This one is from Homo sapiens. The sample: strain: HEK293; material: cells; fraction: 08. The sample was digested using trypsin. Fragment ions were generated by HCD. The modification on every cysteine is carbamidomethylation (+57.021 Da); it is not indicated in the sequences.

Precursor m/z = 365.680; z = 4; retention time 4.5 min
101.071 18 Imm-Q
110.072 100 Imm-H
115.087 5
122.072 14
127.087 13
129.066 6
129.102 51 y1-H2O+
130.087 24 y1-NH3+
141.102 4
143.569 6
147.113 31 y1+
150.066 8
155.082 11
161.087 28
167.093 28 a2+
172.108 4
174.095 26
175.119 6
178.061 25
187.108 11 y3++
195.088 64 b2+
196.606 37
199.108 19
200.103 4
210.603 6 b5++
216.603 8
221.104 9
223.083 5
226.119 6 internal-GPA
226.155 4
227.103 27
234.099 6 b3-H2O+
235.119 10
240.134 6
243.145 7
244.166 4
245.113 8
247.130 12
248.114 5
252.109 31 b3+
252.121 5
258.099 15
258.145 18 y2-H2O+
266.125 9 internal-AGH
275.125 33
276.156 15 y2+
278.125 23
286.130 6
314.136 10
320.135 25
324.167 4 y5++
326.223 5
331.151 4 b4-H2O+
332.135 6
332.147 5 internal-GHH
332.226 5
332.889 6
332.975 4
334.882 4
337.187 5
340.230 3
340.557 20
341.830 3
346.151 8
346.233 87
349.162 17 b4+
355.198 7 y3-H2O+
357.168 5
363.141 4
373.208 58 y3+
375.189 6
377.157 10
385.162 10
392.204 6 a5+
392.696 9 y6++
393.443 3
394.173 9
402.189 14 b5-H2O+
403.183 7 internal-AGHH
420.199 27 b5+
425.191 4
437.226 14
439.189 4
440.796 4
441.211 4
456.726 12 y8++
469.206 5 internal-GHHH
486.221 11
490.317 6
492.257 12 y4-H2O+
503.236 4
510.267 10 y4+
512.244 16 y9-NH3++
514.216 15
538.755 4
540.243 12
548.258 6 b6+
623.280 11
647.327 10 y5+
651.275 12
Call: GHGPAQAGHHHPEK
ID confidence: confident, 99%
PTMs: none | Molecular formula: C62H90N24O18 | Calculated monoisotopic mass: 1458.6865 Da | Share of listed intensity explained: 46% | Measured neutral mass: 1458.691 Da